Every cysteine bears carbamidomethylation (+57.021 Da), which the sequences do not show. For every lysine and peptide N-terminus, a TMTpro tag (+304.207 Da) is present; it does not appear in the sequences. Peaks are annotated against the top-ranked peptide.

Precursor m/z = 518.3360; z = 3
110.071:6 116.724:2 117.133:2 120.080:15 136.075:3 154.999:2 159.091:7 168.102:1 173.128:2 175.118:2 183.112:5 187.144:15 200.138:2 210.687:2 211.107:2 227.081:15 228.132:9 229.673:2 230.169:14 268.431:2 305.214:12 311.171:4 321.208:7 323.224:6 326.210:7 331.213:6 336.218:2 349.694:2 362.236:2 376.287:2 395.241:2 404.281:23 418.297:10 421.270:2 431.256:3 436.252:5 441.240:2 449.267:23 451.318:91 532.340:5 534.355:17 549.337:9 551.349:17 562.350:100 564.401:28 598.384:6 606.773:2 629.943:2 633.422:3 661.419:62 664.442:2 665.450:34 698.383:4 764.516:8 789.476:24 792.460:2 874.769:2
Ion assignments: b3 = 562.350, y1 = 451.318, b4 = 661.419, y3 = 665.450, y2 = 564.401, b5 = 789.476, b2 = 449.267, a3 = 534.355, cleaved tag = 305.214, VQ internal = 228.132, y4 = 764.516, a4 = 633.422, b2-H2O = 431.256, b1 = 362.236, VQ-CO internal = 200.138, a2 = 421.270
Peptide: GSIVQVTIK [99%]
Mods: only the fixed ones; Formula: C58[13C]14H127N13[15N]4O19; Theoretical neutral mass: 1551.9845 Da; Precursor error: +1.1 ppm; Backbone bonds with an ion: 8 of 8; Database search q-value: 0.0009; Neutral mass: 1551.986 Da; Order taken from the database: none

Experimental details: For digestion, trypsin was used. MS used: Orbitrap Exploris 480. Fragment peaks have been charge-reduced to 1+ wherever their charge could be determined.